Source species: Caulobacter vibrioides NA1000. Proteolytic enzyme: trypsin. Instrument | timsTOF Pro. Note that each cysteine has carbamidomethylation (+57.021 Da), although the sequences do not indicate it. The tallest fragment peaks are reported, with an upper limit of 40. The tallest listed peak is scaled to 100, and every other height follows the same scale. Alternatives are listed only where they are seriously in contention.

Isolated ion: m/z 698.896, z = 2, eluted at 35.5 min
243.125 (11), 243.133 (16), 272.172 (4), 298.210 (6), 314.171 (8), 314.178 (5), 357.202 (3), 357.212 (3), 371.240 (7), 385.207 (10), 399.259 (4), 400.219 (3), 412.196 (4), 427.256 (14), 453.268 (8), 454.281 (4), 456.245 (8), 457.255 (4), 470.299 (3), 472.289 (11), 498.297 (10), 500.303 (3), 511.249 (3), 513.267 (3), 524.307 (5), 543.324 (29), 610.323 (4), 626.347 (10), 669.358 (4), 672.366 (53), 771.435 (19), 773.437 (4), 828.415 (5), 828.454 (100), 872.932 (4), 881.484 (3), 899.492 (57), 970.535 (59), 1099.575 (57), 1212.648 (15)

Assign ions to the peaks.
243.133 is internal-LE | 272.172 is y2 | 298.210 is b3 | 314.171 is internal-LEA | 371.240 is y3 | 385.207 is internal-LEAA | 399.259 is a4 | 427.256 is b4 | 454.281 is y4-H2O | 470.299 is a5 | 472.289 is y4 | 498.297 is b5 | 543.324 is y5 | 626.347 is b7 | 672.366 is y6 | 771.435 is y7 | 828.454 is y8 | 881.484 is y9-H2O | 899.492 is y9 | 970.535 is y10 | 1099.575 is y11 | 1212.648 is y12

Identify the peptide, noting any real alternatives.
  AILEAAGVEATVPR, 99%

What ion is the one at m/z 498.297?
What appears at m/z 498.297 is b5, namely the first 5 residues (AILEA), charge 1+.

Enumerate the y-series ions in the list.
y2, y3, y4, y5, y6, y7, y8, y9, y10, y11 and y12.

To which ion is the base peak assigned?
The annotation at m/z 828.454 is y8, which stands for the last 8 residues (GVEATVPR), charge 1+.